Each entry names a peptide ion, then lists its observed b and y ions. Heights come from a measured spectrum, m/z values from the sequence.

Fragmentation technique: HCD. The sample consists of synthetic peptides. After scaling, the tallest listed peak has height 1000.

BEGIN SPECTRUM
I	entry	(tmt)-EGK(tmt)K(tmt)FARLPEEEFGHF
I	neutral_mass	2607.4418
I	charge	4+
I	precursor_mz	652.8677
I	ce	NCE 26
1) 166.086 80 y1
2) 303.145 120 y2
3) 359.213 10 b1
4) 360.167 40 y3
5) 502.324 30 b7^3
6) 507.235 30 y4
7) 540.018 20 b8^3
8) 615.384 60 b10^3
9) 658.398 60 b11^3
10) 701.412 160 b12^3
11) 750.435 110 b13^3
12) 769.442 1000 b14^3
13) 815.128 100 b15^3
14) 1153.659 10 b14^2
END SPECTRUM

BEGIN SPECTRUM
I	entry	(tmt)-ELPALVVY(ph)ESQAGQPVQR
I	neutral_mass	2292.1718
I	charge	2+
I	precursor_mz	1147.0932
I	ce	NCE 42
1) 175.119 160 y1
2) 303.178 60 y2
3) 359.213 1000 b1
4) 402.246 10 y3
5) 472.297 370 b2
6) 499.299 210 y4
7) 569.350 90 b3
8) 627.357 20 y5
9) 640.387 200 b4
10) 684.379 60 y6
11) 753.471 190 b5
12) 755.416 60 y7
13) 852.539 100 b6
14) 883.474 20 y8
15) 951.608 40 b7
16) 970.506 90 y9
17) 1099.549 30 y10
18) 1342.579 10 y11
19) 1441.647 20 y12
20) 1540.716 20 y13
END SPECTRUM

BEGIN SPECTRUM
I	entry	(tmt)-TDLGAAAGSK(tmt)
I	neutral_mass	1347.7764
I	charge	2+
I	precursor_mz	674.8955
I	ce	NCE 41
1) 331.218 170 b1
2) 376.276 230 y1
3) 446.245 1000 b2
4) 463.308 140 y2
5) 520.329 320 y3
6) 559.329 180 b3
7) 591.366 270 y4
8) 616.350 270 b4
9) 662.403 280 y5
10) 687.387 390 b5
11) 733.441 110 y6
12) 758.425 350 b6
13) 790.462 280 y7
14) 829.462 170 b7
15) 886.483 110 b8
16) 903.546 270 y8
17) 973.515 40 b9
18) 1018.573 140 y9
END SPECTRUM

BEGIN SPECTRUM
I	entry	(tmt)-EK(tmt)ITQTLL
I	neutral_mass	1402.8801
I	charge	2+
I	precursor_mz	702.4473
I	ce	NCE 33
1) 245.186 30 y2
2) 346.234 10 y3
3) 359.213 30 b1
4) 465.805 90 b4^2
5) 529.834 380 b5^2
6) 580.358 1000 b6^2
7) 636.900 860 b7^2
8) 716.471 30 b2
9) 829.555 30 b3
10) 930.602 30 b4
11) 1045.682 20 y7
12) 1058.661 30 b5
13) 1159.709 20 b6
END SPECTRUM

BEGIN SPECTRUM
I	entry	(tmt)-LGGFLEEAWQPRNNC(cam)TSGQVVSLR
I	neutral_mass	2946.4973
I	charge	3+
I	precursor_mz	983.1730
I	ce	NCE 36
1) 175.119 947 y1
2) 288.203 95 y2
3) 343.254 684 b1
4) 375.235 211 y3
5) 400.276 211 b2
6) 457.297 253 b3
7) 474.303 137 y4
8) 573.372 95 y5
9) 604.366 516 b4
10) 701.430 42 y6
11) 717.450 421 b5
12) 758.452 126 y7
13) 794.405 347 y14^2
14) 807.435 105 b12^2
15) 845.484 221 y8
16) 846.492 705 b6
17) 858.434 95 y15^2
18) 864.457 74 b13^2
19) 921.478 74 b14^2
20) 946.532 232 y9
21) 975.535 726 b7
22) 986.992 589 y17^2
23) 1001.494 84 b15^2
24) 1046.572 1000 b8
25) 1051.513 379 y18^2
26) 1052.018 558 b16^2
27) 1095.534 74 b17^2
28) 1106.562 189 y10
29) 1116.035 168 y19^2
30) 1124.044 179 b18^2
31) 1172.577 168 y20^2
32) 1188.074 547 b19^2
33) 1220.605 147 y11
34) 1232.651 316 b9
35) 1237.608 242 b20^2
36) 1246.111 74 y21^2
37) 1274.622 179 y22^2
38) 1287.142 95 b21^2
39) 1303.132 621 y23^2
40) 1330.658 95 b22^2
41) 1334.648 242 y12
42) 1360.710 558 b10
43) 1387.200 274 b23^2
END SPECTRUM

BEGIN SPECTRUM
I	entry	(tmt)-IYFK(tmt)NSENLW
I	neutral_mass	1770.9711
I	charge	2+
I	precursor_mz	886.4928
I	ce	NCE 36
1) 205.097 40 y1
2) 318.181 20 y2
3) 343.254 260 b1
4) 506.318 190 b2
5) 562.847 90 b5^2
6) 606.363 90 b6^2
7) 653.386 100 b3
8) 670.884 360 b7^2
9) 727.906 1000 b8^2
10) 784.448 220 b9^2
11) 1010.644 30 b4
12) 1119.600 60 y7
13) 1124.687 30 b5
14) 1211.719 10 b6
15) 1266.668 70 y8
16) 1340.761 20 b7
17) 1429.731 120 y9
18) 1454.804 30 b8
END SPECTRUM

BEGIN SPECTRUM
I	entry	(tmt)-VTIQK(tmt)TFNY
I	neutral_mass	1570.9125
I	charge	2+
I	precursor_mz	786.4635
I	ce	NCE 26
1) 296.124 30 y2
2) 329.239 520 b1
3) 430.286 180 b2
4) 443.193 10 y3
5) 514.847 280 b5^2
6) 543.370 220 b3
7) 565.371 370 b6^2
8) 638.905 600 b7^2
9) 671.429 160 b4
10) 695.927 1000 b8^2
11) 901.498 180 y5
12) 1028.687 30 b5
13) 1029.557 240 y6
14) 1129.734 20 b6
15) 1142.641 140 y7
16) 1243.688 570 y8
END SPECTRUM

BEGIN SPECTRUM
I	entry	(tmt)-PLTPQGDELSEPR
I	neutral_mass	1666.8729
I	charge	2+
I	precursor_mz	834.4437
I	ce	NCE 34
1) 175.119 110 y1
2) 272.172 1000 y2
3) 327.223 20 b1
4) 401.214 20 y3
5) 440.307 390 b2
6) 488.246 30 y4
7) 541.355 580 b3
8) 601.330 110 y5
9) 730.373 290 y6
10) 766.466 60 b5
11) 823.488 20 b6
12) 845.400 20 y7
13) 902.421 40 y8
14) 938.514 140 b7
15) 1030.480 10 y9
16) 1067.557 70 b8
17) 1127.533 300 y10
18) 1180.641 20 b9
19) 1228.580 70 y11
20) 1267.673 30 b10
21) 1341.664 30 y12
22) 1396.716 100 b11
23) 1493.769 20 b12
END SPECTRUM

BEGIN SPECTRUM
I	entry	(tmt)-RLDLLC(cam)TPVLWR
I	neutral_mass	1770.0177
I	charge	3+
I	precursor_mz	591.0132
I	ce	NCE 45
1) 175.119 270 y1
2) 193.639 100 b1^2
3) 250.181 20 b2^2
4) 307.695 1000 b3^2
5) 335.705 10 y5^2
6) 361.198 60 y2
7) 364.237 80 b4^2
8) 386.271 50 b1
9) 420.779 70 b5^2
10) 474.282 100 y3
11) 499.355 20 b2
12) 500.794 60 b6^2
13) 551.318 30 b7^2
14) 573.351 90 y4
15) 614.382 200 b3
16) 670.404 200 y5
17) 727.466 90 b4
18) 771.451 30 y6
19) 840.550 40 b5
20) 931.482 60 y7
21) 1000.581 10 b6
22) 1044.566 10 y8
23) 1157.650 20 y9
END SPECTRUM

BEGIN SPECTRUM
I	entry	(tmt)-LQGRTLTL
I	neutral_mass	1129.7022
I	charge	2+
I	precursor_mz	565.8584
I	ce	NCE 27
1) 132.102 90 y1
2) 233.150 580 y2
3) 342.721 320 b4^2
4) 343.254 490 b1
5) 393.245 240 b5^2
6) 449.787 280 b6^2
7) 471.313 150 b2
8) 500.311 1000 b7^2
9) 528.334 60 b3
10) 660.404 130 y6
11) 788.462 500 y7
END SPECTRUM

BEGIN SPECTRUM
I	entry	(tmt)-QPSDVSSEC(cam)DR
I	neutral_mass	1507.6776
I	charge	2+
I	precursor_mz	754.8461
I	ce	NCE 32
1) 175.119 300 y1
2) 290.146 20 y2
3) 358.229 860 b1
4) 450.177 110 y3
5) 542.314 30 b3
6) 576.235 30 y10^2
7) 579.219 20 y4
8) 657.341 290 b4
9) 666.251 20 y5
10) 753.283 40 y6
11) 756.409 80 b5
12) 843.441 50 b6
13) 852.352 350 y7
14) 930.473 40 b7
15) 967.379 20 y8
16) 1054.411 40 y9
17) 1059.516 120 b8
18) 1151.463 1000 y10
19) 1334.573 210 b10
END SPECTRUM

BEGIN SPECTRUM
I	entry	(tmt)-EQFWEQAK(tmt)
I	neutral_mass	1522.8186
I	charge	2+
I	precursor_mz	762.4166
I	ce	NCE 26
1) 359.213 730 b1
2) 376.276 850 y1
3) 447.313 210 y2
4) 487.271 240 b2
5) 575.371 710 y3
6) 634.340 800 b3
7) 704.414 590 y4
8) 820.419 280 b4
9) 890.493 1000 y5
10) 949.462 800 b5
11) 1037.562 330 y6
12) 1077.520 260 b6
13) 1148.557 610 b7
14) 1165.620 630 y7
END SPECTRUM